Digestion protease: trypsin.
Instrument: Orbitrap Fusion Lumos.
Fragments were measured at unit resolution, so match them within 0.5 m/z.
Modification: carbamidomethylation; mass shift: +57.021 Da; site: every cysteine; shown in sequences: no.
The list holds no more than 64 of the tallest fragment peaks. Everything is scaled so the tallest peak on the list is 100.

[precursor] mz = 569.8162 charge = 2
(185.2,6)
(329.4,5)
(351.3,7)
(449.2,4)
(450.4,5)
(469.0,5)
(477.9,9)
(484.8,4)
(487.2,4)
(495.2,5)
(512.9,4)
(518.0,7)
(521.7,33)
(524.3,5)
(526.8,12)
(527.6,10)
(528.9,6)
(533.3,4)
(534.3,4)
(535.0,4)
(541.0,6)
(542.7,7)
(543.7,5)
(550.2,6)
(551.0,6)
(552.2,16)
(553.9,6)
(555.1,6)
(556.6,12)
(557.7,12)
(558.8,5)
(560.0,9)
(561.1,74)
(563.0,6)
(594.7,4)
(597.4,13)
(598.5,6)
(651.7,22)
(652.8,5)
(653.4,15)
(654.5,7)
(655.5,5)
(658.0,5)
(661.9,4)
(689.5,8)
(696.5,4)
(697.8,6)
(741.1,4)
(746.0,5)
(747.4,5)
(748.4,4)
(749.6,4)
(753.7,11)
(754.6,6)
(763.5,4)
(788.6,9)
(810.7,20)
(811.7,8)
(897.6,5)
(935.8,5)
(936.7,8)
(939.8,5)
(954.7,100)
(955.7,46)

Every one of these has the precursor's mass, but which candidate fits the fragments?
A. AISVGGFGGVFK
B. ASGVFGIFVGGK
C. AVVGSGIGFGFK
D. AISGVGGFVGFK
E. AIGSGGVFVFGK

Pick E, AIGSGGVFVFGK.

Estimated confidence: very high
Peaks accounted for: {"185.2": "b2", "329.4": "b4", "351.3": "y3", "450.4": "y4", "477.9": "y10++", "561.1": "prec-H2O++", "597.4": "y5", "598.5": "y5 isotope", "689.5": "b8", "696.5": "y6", "753.7": "y7", "754.6": "y7 isotope", "788.6": "b9", "810.7": "y8", "811.7": "y8 isotope", "897.6": "y9", "935.8": "b10", "936.7": "y10-H2O", "954.7": "y10", "955.7": "y10 isotope"}